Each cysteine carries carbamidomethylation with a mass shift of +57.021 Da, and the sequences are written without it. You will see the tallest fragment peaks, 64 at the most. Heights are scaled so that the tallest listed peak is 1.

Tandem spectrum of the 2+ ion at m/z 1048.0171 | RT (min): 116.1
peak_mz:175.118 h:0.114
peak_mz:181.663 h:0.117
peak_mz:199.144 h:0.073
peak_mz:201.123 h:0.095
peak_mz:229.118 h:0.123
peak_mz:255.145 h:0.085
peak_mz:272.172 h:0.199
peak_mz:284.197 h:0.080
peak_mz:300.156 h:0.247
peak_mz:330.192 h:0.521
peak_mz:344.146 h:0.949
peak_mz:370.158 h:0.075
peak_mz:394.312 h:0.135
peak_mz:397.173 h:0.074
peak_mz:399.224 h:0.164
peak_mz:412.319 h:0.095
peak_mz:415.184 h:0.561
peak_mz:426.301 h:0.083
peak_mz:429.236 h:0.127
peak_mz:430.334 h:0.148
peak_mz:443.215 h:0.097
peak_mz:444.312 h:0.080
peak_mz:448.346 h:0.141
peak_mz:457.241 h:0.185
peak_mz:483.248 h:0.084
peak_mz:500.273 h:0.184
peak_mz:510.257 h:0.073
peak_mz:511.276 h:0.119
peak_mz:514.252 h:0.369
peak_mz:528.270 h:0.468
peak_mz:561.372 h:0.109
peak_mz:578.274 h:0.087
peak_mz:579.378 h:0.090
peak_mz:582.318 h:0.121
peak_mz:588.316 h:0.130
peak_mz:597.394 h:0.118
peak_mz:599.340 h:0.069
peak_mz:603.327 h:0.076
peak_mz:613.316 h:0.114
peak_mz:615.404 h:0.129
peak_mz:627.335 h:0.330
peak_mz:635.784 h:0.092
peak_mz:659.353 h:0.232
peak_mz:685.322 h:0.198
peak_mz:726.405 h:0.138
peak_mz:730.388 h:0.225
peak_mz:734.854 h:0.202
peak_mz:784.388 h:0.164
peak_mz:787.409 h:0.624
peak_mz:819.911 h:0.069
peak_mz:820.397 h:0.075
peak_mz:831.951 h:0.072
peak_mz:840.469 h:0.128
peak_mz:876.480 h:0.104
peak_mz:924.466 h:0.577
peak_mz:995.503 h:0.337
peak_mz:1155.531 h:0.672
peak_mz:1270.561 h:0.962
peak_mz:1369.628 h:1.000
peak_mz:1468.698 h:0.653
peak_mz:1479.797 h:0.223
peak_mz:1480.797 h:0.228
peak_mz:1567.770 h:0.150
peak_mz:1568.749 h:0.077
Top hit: LDDLAVVVDCAHGAASSAAPR
Confidence in the match: high
Error: +1.5 ppm | Intensity explained: 72% | Bonds covered: 16 of 20 | Taxon: Mycobacterium tuberculosis | Observed mass: 2094.020 Da
Fragment ions: 175.118: y1, 199.144: internal-VV, 201.123: a2, 229.118: b2, 255.145: y2-17, 272.172: y2, 284.197: internal-LAV, 300.156: internal-DLA, 344.146: b3, 399.224: internal-DLAV, 415.184: internal-DDLA, 500.273: a5, 510.257: b5-18, 528.270: b5, 578.274: y12(2+), 588.316: y6, 599.340: a6, 627.335: b6, 635.784: y13(2+), 659.353: y7, 685.322: y14(2+), 726.405: b7, 730.388: y8, 734.854: y15(2+), 784.388: y16(2+), 787.409: y9, 819.911: y17(2+), 924.466: y10, 995.503: y11, 1155.531: y12, 1270.561: y13, 1369.628: y14, 1468.698: y15, 1567.770: y16

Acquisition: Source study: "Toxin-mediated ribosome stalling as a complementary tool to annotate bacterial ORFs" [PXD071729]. The sample under study is from Mycobacterium tuberculosis H37Rv. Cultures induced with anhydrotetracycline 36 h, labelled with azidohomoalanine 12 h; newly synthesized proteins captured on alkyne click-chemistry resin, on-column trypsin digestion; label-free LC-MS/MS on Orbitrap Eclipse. Proteins were cut into peptides with trypsin. Source instrument: Orbitrap Eclipse.